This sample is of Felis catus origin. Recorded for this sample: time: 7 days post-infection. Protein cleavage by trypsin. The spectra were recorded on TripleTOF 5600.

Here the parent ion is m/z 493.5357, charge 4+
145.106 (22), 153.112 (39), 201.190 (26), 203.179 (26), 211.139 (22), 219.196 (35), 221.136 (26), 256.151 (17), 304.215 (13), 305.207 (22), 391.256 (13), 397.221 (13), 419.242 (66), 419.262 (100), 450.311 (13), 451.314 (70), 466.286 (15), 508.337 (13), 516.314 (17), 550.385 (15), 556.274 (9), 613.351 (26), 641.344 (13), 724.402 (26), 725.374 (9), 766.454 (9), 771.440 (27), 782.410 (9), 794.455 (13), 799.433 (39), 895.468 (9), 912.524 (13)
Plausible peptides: {"(itraq8)-NPPWLFTFNVK(itraq8)": "secure, 99%"}
Modified residues: an iTRAQ 8-plex tag on the N-terminus and an iTRAQ 8-plex tag on K11
Formula: C82[13C]14H143N21[15N]2O21
Calculated monoisotopic mass: 1970.1239 Da
Mass error: -5.2 ppm
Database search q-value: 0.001
Protein match: FERM domain-containing protein (EPB41L2, A0ABI7X4X9)
Species: Felis catus
Ions assigned: 451.314 y1, 550.385 y2, 419.262 b1, 516.314 b2, 613.351 b3, 799.433 b4, 912.524 b5, 782.410 b4-NH3, 391.256 a1, 771.440 a4, 397.221 int(PWL), 641.344 int(PPWLF)